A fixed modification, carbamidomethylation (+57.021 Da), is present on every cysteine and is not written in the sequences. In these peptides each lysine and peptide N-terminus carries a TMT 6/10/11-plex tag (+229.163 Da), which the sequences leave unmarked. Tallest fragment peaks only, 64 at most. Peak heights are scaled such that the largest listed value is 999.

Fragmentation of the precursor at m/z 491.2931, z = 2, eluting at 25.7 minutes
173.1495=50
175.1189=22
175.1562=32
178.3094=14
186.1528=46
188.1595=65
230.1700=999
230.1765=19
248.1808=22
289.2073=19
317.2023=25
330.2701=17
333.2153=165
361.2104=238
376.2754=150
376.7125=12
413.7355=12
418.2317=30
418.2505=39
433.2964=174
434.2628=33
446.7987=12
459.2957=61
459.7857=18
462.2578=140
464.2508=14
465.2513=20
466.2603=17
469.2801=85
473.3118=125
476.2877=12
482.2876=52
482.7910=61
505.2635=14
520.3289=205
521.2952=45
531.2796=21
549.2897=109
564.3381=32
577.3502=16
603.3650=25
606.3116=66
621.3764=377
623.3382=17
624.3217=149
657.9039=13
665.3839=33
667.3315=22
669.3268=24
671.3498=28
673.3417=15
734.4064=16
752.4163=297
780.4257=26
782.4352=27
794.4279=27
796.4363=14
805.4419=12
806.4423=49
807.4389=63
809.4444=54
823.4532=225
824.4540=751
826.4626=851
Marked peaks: no assignments
Possible identities: no peptide assigned

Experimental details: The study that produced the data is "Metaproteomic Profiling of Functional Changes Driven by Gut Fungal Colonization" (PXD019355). Sample: Mus musculus. Experimental condition: material: jejunal tissue. Proteins were subjected to digestion with trypsin. How were the spectra acquired? On Orbitrap Fusion Lumos, using HCD.